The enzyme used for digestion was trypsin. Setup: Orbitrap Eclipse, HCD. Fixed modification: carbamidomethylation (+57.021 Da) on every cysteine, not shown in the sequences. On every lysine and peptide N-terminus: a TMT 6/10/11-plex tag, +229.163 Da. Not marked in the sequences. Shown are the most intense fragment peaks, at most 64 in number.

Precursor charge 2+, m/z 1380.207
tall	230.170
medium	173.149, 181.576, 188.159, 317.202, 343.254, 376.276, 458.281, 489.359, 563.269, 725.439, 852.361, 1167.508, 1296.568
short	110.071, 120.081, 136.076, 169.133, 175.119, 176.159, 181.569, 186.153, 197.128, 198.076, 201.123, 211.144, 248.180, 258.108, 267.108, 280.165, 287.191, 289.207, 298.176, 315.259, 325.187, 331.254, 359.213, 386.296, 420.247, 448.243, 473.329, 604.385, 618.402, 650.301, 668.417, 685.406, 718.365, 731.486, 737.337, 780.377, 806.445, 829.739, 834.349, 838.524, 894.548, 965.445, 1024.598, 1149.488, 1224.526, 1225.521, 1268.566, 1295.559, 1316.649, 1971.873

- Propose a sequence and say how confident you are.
  SMDSSDLSDGAVTLQEYLELK [0.99]

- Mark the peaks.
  {"230.17": "cleaved tag", "376.28": "y1", "852.36": "b6", "563.27": "b3", "317.20": "b1", "489.36": "y2", "1167.51": "b9", "965.45": "b7", "618.40": "y3", "731.49": "y4", "448.24": "b2", "1295.56": "b11", "650.30": "b4", "201.12": "internal LS", "1225.52": "b10 M+1", "1224.53": "b10", "289.21": "a1", "136.08": "Y immonium", "737.34": "b5", "420.25": "a2", "834.35": "b6-H2O", "894.55": "y5", "1149.49": "b9-H2O", "258.11": "internal QE"}

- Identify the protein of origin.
  ARF GTPase-activating protein GIT1 (Git1, Q68FF6), residues 419 to 439.